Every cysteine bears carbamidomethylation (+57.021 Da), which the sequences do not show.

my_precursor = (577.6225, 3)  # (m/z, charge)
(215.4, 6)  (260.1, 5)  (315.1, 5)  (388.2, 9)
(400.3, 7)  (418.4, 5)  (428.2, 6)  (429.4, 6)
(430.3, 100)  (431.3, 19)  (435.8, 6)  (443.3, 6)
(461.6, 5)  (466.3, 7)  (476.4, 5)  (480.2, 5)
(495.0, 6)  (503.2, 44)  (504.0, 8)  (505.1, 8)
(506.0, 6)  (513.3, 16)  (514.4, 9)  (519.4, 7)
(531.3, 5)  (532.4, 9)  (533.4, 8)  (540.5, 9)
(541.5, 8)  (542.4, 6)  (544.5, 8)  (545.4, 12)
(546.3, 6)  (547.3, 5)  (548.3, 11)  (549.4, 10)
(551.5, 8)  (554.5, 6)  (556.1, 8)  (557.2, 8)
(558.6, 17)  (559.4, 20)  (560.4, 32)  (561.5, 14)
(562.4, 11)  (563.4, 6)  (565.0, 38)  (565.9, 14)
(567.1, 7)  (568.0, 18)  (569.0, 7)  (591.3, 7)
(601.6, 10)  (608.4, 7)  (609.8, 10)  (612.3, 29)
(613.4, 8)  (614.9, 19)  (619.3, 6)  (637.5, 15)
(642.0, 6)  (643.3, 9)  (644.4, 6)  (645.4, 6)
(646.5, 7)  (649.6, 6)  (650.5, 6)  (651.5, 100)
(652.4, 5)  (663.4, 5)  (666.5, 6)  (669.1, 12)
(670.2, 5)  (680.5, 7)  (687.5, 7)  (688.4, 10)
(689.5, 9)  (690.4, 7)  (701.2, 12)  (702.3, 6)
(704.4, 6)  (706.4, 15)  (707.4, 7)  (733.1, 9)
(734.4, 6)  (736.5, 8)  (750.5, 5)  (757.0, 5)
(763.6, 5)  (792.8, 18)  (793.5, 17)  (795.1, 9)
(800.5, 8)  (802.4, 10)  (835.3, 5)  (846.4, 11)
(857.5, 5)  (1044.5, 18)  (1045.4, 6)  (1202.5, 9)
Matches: unidentified
Neutral mass: 1729.846 Da

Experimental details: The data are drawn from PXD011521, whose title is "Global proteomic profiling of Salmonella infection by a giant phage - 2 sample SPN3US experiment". The digesting enzyme was trypsin. Mass spectrometer: LTQ Orbitrap Velos. Fragment m/z values are accurate only to about 0.5.